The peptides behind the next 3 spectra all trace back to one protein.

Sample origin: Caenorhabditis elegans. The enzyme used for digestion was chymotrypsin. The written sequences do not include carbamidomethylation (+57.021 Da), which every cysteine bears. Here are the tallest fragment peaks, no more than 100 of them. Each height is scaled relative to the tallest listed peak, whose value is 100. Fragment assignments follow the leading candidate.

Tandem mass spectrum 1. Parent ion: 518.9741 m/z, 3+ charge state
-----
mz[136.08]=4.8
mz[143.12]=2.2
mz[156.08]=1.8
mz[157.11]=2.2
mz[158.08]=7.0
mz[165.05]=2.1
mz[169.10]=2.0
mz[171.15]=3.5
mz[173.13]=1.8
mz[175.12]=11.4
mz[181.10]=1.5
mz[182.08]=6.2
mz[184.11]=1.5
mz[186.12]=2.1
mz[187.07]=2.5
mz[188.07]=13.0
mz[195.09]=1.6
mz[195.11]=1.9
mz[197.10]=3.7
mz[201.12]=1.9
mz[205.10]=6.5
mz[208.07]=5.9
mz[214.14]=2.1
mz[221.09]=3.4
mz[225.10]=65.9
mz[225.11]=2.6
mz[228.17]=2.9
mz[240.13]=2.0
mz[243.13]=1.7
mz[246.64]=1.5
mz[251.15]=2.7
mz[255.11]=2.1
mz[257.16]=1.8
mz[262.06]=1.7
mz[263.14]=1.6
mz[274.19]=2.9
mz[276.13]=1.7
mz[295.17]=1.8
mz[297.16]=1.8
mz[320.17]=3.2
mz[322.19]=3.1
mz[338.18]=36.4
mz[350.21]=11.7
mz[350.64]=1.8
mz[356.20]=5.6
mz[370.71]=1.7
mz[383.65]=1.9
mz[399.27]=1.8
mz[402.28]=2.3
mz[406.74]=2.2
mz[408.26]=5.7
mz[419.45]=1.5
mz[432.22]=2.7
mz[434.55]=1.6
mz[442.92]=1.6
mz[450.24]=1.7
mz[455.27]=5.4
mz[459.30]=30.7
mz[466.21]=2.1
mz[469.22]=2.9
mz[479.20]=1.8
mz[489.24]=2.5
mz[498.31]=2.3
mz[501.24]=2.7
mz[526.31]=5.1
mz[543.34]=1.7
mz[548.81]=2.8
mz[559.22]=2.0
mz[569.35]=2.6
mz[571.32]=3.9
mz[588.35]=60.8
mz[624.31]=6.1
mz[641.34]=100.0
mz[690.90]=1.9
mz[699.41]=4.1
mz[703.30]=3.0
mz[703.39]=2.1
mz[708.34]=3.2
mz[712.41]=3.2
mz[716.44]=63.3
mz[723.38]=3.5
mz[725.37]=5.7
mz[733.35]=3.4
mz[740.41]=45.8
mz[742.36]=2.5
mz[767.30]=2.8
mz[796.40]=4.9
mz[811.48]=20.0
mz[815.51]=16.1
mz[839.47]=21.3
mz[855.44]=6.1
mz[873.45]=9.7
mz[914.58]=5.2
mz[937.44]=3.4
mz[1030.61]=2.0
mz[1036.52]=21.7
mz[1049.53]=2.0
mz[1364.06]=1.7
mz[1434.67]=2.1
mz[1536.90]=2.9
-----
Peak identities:
175.12  y1 +R
274.19  y2 +V
402.28  y3 +K
459.30  y4 +G
588.35  y5 +E
716.44  y6 +K
815.51  y7 +V
408.26  y7 2+
914.58  y8 +V
356.20  b3 +RQA
455.27  b4 +V
526.31  b5 +A
641.34  b6 +D
740.41  b7 +V
370.71  b7 2+
839.47  b8 +V
548.81  b10 2+ +KE
690.90  b13 2+ +GKV
157.11  y1-H2O
257.16  y2-NH3
571.32  y5-NH3
699.41  y6-NH3
350.21  y6-NH3 2+
624.31  b6-NH3
723.38  b7-NH3
498.31  a5
712.41  a7
811.48  a8
186.12  GK internal
187.07  AD internal
228.17  VK internal
Proposed peptides:
1) RQAVADVVKEGKVR - firm, 99%

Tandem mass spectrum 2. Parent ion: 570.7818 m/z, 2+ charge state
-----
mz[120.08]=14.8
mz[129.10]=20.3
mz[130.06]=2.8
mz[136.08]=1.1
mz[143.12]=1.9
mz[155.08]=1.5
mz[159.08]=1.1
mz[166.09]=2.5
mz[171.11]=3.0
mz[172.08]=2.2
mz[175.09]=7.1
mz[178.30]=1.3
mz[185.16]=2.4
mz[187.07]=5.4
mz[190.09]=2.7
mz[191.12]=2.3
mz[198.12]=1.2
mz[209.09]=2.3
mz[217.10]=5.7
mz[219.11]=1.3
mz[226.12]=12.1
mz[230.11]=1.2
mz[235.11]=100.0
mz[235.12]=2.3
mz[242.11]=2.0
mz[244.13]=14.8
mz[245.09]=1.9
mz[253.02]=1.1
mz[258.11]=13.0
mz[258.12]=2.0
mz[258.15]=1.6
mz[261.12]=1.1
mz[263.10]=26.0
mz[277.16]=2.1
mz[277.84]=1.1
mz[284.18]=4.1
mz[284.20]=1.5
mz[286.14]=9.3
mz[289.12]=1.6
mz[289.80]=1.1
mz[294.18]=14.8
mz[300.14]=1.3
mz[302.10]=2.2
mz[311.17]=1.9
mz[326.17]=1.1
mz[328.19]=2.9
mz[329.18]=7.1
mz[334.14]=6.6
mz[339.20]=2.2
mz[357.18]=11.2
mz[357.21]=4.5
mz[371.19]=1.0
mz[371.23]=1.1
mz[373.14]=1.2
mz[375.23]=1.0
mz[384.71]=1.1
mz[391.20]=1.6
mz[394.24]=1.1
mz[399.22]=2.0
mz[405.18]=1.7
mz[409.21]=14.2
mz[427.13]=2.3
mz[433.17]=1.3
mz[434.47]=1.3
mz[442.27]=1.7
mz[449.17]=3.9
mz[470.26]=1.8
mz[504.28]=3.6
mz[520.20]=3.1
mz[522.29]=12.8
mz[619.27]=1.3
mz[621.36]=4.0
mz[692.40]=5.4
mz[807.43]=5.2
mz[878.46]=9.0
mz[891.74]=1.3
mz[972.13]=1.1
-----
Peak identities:
166.09  y1 +F
294.18  y2 +K
409.21  y3 +D
522.29  y4 +I
621.36  y5 +V
692.40  y6 +A
807.43  y7 +D
878.46  y8 +A
263.10  b2 +DF
334.14  b3 +A
449.17  b4 +D
520.20  b5 +A
619.27  b6 +V
277.16  y2-NH3
391.20  y3-H2O
504.28  y4-H2O
245.09  b2-H2O
235.11  a2
143.12  AV-CO internal
159.08  AD-CO internal
171.11  AV internal
187.07  AD internal
191.12  FA-CO internal
219.11  FA internal
244.13  DK internal
258.11  ADA internal
284.20  AVI internal
286.14  DAV internal
328.19  VID internal
357.18  ADAV internal
357.21  IDK internal
399.22  DAVI internal
405.18  FADA internal
120.08  immonium F
Proposed peptides:
1) DFADAVIDKF - firm, 99%

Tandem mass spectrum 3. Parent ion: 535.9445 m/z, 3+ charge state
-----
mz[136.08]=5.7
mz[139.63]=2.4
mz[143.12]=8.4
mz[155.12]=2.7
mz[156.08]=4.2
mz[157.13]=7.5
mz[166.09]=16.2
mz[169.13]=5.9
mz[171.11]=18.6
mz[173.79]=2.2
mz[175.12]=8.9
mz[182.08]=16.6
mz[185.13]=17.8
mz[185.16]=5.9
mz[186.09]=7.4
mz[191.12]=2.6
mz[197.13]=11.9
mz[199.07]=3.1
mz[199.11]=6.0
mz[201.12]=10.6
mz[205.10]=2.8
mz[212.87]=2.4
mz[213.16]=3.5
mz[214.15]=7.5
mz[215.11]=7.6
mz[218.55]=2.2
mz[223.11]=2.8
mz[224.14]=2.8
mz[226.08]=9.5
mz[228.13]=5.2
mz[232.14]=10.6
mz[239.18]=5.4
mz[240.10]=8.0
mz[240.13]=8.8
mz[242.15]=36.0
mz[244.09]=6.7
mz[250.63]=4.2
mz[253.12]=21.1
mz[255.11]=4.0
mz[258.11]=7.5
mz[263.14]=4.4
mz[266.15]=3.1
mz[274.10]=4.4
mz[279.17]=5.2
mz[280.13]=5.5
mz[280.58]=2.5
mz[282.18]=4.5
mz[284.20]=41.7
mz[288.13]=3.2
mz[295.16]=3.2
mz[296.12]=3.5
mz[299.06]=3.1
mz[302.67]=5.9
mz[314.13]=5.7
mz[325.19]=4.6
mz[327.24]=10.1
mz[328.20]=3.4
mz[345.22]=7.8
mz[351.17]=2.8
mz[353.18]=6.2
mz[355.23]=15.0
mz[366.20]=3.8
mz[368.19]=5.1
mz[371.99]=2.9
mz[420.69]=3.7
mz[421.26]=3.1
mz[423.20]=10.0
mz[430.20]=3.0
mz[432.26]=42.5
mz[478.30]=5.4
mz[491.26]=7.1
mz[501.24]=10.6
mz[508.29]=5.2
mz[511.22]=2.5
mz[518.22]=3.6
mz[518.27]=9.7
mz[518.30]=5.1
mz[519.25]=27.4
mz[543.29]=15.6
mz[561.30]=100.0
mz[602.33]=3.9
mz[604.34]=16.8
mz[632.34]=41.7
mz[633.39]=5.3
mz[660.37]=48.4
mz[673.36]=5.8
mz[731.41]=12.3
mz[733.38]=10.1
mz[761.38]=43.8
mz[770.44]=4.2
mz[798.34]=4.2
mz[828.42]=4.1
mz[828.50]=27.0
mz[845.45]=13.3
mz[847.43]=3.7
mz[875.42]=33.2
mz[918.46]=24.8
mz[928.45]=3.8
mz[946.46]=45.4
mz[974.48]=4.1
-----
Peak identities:
175.12  y1 +R
232.14  y2 +G
345.22  y3 +I
432.26  y4 +S
561.30  y5 +E
660.37  y6 +V
731.41  y7 +A
366.20  y7 2+
845.45  y8 +N
974.48  y9 +E
519.25  b5
632.34  b6 +I
761.38  b7 +E
875.42  b8 +N
946.46  b9 +A
215.11  y2-NH3
328.20  y3-NH3
543.29  y5-H2O
828.42  y8-NH3
501.24  b5-H2O
928.45  b9-H2O
491.26  a5
604.34  a6
733.38  a7
847.43  a8
918.46  a9
143.12  AV-CO internal
171.11  AV internal
186.09  NA internal
201.12  SI internal
226.08  EN-H2O internal
244.09  EN internal
Proposed peptides:
1) TRSSSIENAVESIGR - firm, 99%

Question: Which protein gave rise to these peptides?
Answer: Probable isocitrate dehydrogenase [NAD] subunit beta, mitochondrial (idhb-1, Q93353).

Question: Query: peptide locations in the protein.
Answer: TRSSSIENAVESIGR (85-99), RQAVADVVKEGKVR (343-356), DFADAVIDKF (368-377).

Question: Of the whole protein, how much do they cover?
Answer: Coverage = 39/379 residues = 10%.